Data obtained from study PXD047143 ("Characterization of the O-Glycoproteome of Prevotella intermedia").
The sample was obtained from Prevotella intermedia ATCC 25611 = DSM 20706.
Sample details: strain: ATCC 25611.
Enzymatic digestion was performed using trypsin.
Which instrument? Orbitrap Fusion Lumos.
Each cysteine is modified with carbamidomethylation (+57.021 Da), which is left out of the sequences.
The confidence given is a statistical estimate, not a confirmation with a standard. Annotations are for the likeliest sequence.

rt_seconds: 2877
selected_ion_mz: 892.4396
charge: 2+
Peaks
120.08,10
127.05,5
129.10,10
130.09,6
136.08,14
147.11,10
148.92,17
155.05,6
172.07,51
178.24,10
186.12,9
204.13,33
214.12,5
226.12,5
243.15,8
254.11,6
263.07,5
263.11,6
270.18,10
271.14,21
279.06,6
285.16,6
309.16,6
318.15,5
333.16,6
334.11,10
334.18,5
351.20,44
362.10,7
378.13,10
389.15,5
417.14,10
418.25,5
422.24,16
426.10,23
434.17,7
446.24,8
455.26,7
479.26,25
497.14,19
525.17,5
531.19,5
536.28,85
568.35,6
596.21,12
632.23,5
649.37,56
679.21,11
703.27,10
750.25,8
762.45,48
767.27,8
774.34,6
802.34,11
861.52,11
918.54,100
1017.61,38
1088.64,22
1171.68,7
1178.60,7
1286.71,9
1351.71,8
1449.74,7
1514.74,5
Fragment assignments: y1 +K 147.11; y2 +G 204.13; y3 +F 351.20; y4 +A 422.24; y5 +G 479.26; y6 +G 536.28; y7 +I 649.37; y8 +I 762.45; y9 +V 861.52; y10 +G 918.54; y11 +V 1017.61; y12 +A 1088.64; b2 +GN 172.07; b3 +V 271.14; b4 +M[+31.9898] 434.17; b7 +DM[+15.9949]A 767.27; y1-H2O 129.10; y1-NH3 130.09; y2-H2O 186.12; y3-NH3 334.18; y13-CH4SO 1171.68; y14-CH4SO 1286.71; y15-CH4SO 1449.74; b2-NH3 155.05; b3-NH3 254.11; b4-NH3 417.14; b5-H2O 531.19; b6-CH4SO 632.23; b6-NH3 679.21; b7-CH4SO 703.27; b7-NH3 750.25; b8-CH4SO 802.34; a3 243.15; int. NV 214.12; int. DM[+15.9949] 263.07; int. VM[+31.9898] 263.11; int. GVI 270.18; int. M[+31.9898]D 279.06; int. M[+15.9949]AV 318.15; int. GGAF 333.16; int. DM[+15.9949]A 334.11; int. VM[+31.9898]D 378.13; int. M[+31.9898]DM[+15.9949] 426.10; int. M[+31.9898]DM[+15.9949]A 497.14; int. VM[+31.9898]DM[+15.9949] 525.17; imm(F) 120.08
Leading candidate: GNVM[+31.9898]DM[+15.9949]AVGVIIGGAFGK (90%)
Elemental formula: C76H126N20O25S2
Monoisotopic mass: 1782.8644 Da
Precursor mass error: +0.1 ppm
Share of listed intensity explained: 86%
Residues whose order the peaks leave open: G1-N2, D5-M6